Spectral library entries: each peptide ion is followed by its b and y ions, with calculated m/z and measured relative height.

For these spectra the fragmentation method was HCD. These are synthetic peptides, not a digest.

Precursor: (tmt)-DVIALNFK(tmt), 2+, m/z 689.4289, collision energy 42
345.197  100.0 b1
376.276  29.0 y1
444.266  70.0 b2
523.344  22.0 y2
557.350  48.0 b3
628.387  53.0 b4
637.387  24.0 y3
741.471  17.0 b5
750.471  14.0 y4
821.508  18.0 y5
855.514  11.0 b6
934.592  7.0 y6
1002.582  3.0 b7
1033.661  4.0 y7

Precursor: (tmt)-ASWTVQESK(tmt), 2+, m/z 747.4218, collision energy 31
301.207  73.0 b1
376.276  51.0 y1
388.239  51.0 b2
463.308  86.0 y2
574.319  49.0 b3
592.350  42.0 y3
675.366  73.0 b4
720.409  100.0 y4
774.435  78.0 b5
819.477  48.0 y5
902.493  43.0 b6
920.525  81.0 y6
1031.536  60.0 b7
1106.604  41.0 y7
1118.568  11.0 b8
1193.636  82.0 y8

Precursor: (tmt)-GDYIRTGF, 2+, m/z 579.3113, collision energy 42
166.086  27.0 y1
223.108  18.0 y2
287.192  5.0 b1
324.155  6.0 y3
402.219  92.0 b2
417.737  23.0 b5^2
480.257  8.0 y4
496.772  6.0 b7^2
565.282  100.0 b3
593.341  5.0 y5
678.366  29.0 b4
756.404  49.0 y6
871.431  6.0 y7

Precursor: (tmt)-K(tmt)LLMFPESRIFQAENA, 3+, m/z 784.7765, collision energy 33
204.098  23.5 y2
294.218  16.5 b1^2
333.140  3.5 y3
350.760  34.1 b2^2
407.302  84.7 b3^2
472.822  100.0 b4^2
546.356  84.7 b5^2
587.428  7.1 b1
659.404  25.9 b7^2
700.512  5.9 b2
780.970  4.7 b9^2
813.596  7.1 b3
837.513  5.9 b10^2
911.047  15.3 b11^2
944.637  9.4 b4
975.076  15.3 b12^2
1010.595  11.8 b13^2
1035.522  10.6 y9
1075.116  50.6 b14^2
1091.705  8.2 b5
1261.617  44.7 y11
1408.686  9.4 y12
1539.726  5.9 y13

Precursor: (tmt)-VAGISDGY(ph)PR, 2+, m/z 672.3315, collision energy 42
175.119  22.0 y1
272.172  28.0 y2
329.239  45.0 b1
400.276  21.0 b2
457.297  35.0 b3
515.201  2.0 y3
570.381  18.0 b4
572.223  100.0 y4
657.413  6.0 b5
687.250  5.0 y5
772.440  24.0 b6
774.282  9.0 y6
829.462  19.0 b7
887.366  3.0 y7
944.387  8.0 y8
1015.424  14.0 y9
1072.491  5.0 b8

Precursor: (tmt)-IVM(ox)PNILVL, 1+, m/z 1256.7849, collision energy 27
343.254  19.0 b1
442.323  42.0 b2
589.358  100.0 b3
668.434  18.0 y6
800.454  20.0 b5
815.470  6.0 y7
913.538  63.0 b6
1026.622  88.0 b7
1125.690  98.0 b8

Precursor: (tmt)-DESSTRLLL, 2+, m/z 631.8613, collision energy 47
132.102  12.0 y1
245.186  18.0 y2
345.197  100.0 b1
453.230  49.0 b6^2
474.240  69.0 b2
509.772  6.0 b7^2
514.371  10.0 y4
561.272  81.0 b3
566.314  4.0 b8^2
615.419  7.0 y5
648.304  68.0 b4
702.451  7.0 y6
749.352  29.0 b5
789.483  21.0 y7
918.525  29.0 y8

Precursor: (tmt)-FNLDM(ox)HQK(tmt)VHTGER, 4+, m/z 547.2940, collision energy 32
175.119  20.0 y1
300.148  5.0 y5^2
361.183  5.0 y3
377.239  2.5 b1
395.230  5.0 y8^3
440.916  17.5 y9^3
462.231  22.5 y4
489.928  42.5 y10^3
491.282  22.5 b2
496.939  12.5 b8^3
502.247  5.0 b6^2
528.312  37.5 y7^2
529.962  7.5 b9^3
566.276  7.5 b7^2
575.648  2.5 b10^3
592.341  50.0 y8^2
599.290  27.5 y5
604.366  7.5 b3
660.870  22.5 y9^2
671.352  10.0 b13^3
698.358  15.0 y6
719.393  100.0 b4
734.388  5.0 y10^2
866.428  12.5 b5

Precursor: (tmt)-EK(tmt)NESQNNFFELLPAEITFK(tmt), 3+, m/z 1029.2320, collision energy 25
517.808  10.0 y7^2
523.344  2.5 y2
574.350  2.5 y8^2
624.392  5.0 y3
701.870  2.5 b8^2
737.476  2.5 y4
775.404  10.0 b9^2
848.938  7.5 b10^2
913.460  20.0 b11^2
970.002  50.0 b12^2
1026.544  100.0 b13^2
1034.608  72.5 y7
1147.692  7.5 y8
1175.110  2.5 b16^2
1231.652  2.5 b17^2
1260.776  2.5 y9

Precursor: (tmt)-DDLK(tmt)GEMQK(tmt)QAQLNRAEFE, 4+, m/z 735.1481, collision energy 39
148.060  22.7 y1
295.129  27.3 y2
345.197  46.6 b1
460.224  100.0 b2
465.787  15.9 b4^2
494.297  11.4 b5^2
558.819  35.2 b6^2
573.308  13.6 b3
578.334  15.9 b9^3
621.020  17.0 b10^3
624.339  11.4 b7^2
644.699  14.8 b11^3
651.310  5.7 y5
687.385  23.9 b12^3
688.368  11.4 b8^2
725.080  6.8 b13^3
763.094  9.1 b14^3
765.353  10.2 y6
781.928  4.5 y11^2
789.095  1.1 y16^3
826.789  10.2 y17^3
845.957  2.3 y12^2
865.132  5.7 y18^3
878.437  10.2 y7
911.478  4.5 y13^2
930.566  3.4 b4
975.999  1.1 y14^2
1004.510  4.5 y15^2
1006.495  8.0 y8
1030.574  2.3 b12^2
1077.532  17.0 y9
1116.630  3.4 b6
1144.138  3.4 b14^2
1205.591  10.2 y10
1247.671  2.3 b7
1375.729  2.3 b8

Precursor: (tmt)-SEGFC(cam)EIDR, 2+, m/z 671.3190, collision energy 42
175.119  100.0 y1
290.146  7.0 y2
317.202  13.0 b1
403.230  13.0 y3
446.245  12.0 b2
503.266  21.0 b3
532.273  3.0 y4
650.335  18.0 b4
692.303  2.0 y5
810.365  10.0 b5
839.372  1.0 y6
896.393  8.0 y7
939.408  10.0 b6
1025.436  2.0 y8
1167.519  4.0 b8

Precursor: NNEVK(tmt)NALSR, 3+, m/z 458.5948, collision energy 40
175.119  100.0 y1
229.093  31.0 b2
262.151  25.0 y2
358.136  16.0 b3
375.235  36.0 y3
446.272  26.0 y4
459.290  76.0 y6^2
508.824  44.0 y7^2
560.315  46.0 y5
573.346  21.0 y8^2
630.367  7.0 y9^2